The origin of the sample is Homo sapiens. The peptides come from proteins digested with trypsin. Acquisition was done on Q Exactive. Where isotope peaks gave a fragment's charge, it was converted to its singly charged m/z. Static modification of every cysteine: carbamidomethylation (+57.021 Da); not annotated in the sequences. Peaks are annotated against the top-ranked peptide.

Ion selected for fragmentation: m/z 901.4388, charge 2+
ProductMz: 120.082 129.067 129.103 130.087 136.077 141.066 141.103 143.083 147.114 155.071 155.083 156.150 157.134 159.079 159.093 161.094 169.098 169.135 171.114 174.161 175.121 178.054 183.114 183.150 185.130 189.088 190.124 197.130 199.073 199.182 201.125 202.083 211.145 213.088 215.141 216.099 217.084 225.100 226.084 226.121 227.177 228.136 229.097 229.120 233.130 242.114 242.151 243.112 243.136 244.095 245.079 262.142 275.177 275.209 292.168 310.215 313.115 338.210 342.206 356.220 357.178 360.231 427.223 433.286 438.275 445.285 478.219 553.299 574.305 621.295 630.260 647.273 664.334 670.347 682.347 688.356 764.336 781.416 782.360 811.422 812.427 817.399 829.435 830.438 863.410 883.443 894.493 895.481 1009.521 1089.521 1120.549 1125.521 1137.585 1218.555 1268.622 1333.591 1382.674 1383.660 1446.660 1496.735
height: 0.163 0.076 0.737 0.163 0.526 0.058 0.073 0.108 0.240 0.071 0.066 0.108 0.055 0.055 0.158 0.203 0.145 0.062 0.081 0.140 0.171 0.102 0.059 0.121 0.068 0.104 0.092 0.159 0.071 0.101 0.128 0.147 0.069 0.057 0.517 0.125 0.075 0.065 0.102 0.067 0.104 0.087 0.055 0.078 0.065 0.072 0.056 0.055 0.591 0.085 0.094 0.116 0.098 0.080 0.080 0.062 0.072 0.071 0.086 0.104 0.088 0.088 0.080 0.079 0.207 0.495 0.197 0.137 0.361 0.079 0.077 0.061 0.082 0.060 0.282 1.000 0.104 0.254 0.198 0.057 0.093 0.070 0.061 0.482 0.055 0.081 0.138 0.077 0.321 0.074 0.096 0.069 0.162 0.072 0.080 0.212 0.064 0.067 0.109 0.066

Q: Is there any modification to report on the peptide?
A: No, none to report.

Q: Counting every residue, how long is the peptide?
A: A total of 16 residues.

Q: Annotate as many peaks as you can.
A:
y6+	688.356
y1-H2O+	129.103
b2+	243.136
a2+	215.141
y1+	147.114
y12+	1333.591
y4+	478.219
y1-NH3+	130.087
y2+	262.142
y13+	1446.660
b3+	356.220
int. ILD	342.206
int. EPLS	427.223
y10+	1089.521
y11+	1218.555
b3-H2O+	338.210
y7+	817.399
y6-H2O+	670.347

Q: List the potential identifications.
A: EIILDESNAEPLSEDK (99%)